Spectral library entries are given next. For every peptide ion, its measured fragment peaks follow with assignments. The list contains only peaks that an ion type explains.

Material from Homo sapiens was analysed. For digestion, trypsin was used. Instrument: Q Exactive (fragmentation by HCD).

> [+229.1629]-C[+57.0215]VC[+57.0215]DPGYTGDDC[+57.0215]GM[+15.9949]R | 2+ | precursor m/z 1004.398
136.08 6 immonium Y
158.09 7 y1-NH3
175.12 15 y1
230.17 38 cleaved tag
315.18 6 y3-CH4SO
362.21 25 a1
390.20 60 b1
461.28 18 a2
475.21 73 y4-CH4SO
489.27 19 b2
539.21 4 y4
590.24 32 y5-CH4SO
621.31 7 a3
649.30 13 b3
764.33 100 b4
918.40 10 b6
1053.47 8 a7
1081.46 5 b7
1180.47 65 y11-CH4SO
1181.47 95 y11-CH4SO M+1
Posterior probability: 99%

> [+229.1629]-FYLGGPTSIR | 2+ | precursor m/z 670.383
120.08 5 immonium F
136.08 6 immonium Y
158.09 13 y1-NH3
171.11 8 LG internal
173.13 13 SI-CO internal
175.12 61 y1
181.10 6 PT-H2O internal
199.11 5 PT internal
201.12 6 SI internal
230.17 100 cleaved tag
238.12 6 GPT-H2O internal
256.13 4 GPT internal
271.18 8 y2-NH3
288.20 10 y2
349.24 33 a1
358.21 9 y3-NH3
375.24 6 y3
377.24 65 b1
512.31 17 a2
540.30 54 b2
556.31 10 y5-NH3
573.34 8 y5
613.33 10 y6-NH3
625.39 10 a3
630.36 11 y6
653.39 32 b3
661.38 13 precursor-H2O(2+)
687.38 40 y7
710.41 34 b4
739.43 6 a5
767.43 79 b5
783.44 5 y8-NH3
800.46 33 y8
937.54 7 a7
947.52 4 b7-H2O
963.53 54 y9
965.53 14 b7
1024.57 8 a8
1034.55 12 b8-H2O
1052.56 15 b8
Posterior probability: 99%

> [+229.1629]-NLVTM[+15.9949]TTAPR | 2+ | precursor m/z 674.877
158.09 2 y1-NH3
175.12 11 y1
230.17 17 cleaved tag
255.15 14 y2-NH3
272.17 5 y2
316.22 5 a1
326.18 3 y3-NH3
343.21 4 y3
344.21 9 b1
429.30 8 a2
444.26 6 y4
457.30 9 b2
528.37 3 a3
545.30 2 y5
556.37 9 b3
628.34 2 y6-CH4SO
642.88 100 precursor-CH4SO(2+)
657.42 7 b4
729.39 6 y7-CH4SO
740.45 3 b5-CH4SO
828.46 6 y8-CH4SO
841.50 2 b6-CH4SO
941.54 4 y9-CH4SO
942.55 4 b7-CH4SO
1013.58 3 b8-CH4SO
Posterior probability: 99%

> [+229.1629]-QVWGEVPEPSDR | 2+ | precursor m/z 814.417
158.09 7 y1-NH3
175.12 44 y1
230.17 71 cleaved tag
330.23 29 a1
358.23 100 b1
429.30 5 a2
457.20 20 y4-NH3
457.30 20 b2
474.23 34 y4
643.38 6 b3
683.30 5 y6-NH3
700.33 10 y6
700.40 7 b4
799.40 6 y7
801.45 6 a5
829.44 28 b5
900.52 6 a6
928.51 9 b6
985.46 8 y9
1154.60 6 b8
1171.54 14 y10
1270.61 10 y11
Posterior probability: 99%

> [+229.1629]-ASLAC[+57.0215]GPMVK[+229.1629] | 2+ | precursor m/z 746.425
133.04 4 immonium C(cam)
229.10 4 PM internal
230.17 100 cleaved tag
273.21 17 a1
286.12 5 GPM internal
301.21 23 b1
360.25 13 a2
370.23 3 b2-H2O
376.28 63 y1
388.24 47 b2
446.15 4 C[+57.0215]GPM internal
473.33 24 a3
475.34 22 y2
483.31 6 b3-H2O
501.32 38 b3
544.37 7 a4
572.36 42 b4
703.44 29 y4
704.40 16 a5
732.39 23 b5
737.42 3 precursor-H2O(2+)
760.46 39 y5
761.42 3 a6
789.41 35 b6
886.47 5 b7
920.49 27 y6
989.51 12 a8
991.53 23 y7
1017.51 20 b8
1088.58 9 a9
1104.61 6 y8
1116.58 8 b9
1191.65 14 y9
Posterior probability: 99%

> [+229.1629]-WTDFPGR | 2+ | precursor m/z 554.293
120.08 48 immonium F
158.09 12 y1-NH3
175.12 33 y1
230.17 79 cleaved tag
312.17 29 y3-NH3
329.19 18 y3
388.26 8 a1
416.25 14 b1
459.24 10 y4-NH3
476.26 100 y4
517.30 7 b2
632.33 94 b3
692.34 13 y6
751.40 9 a4
779.39 26 b4
Posterior probability: 95%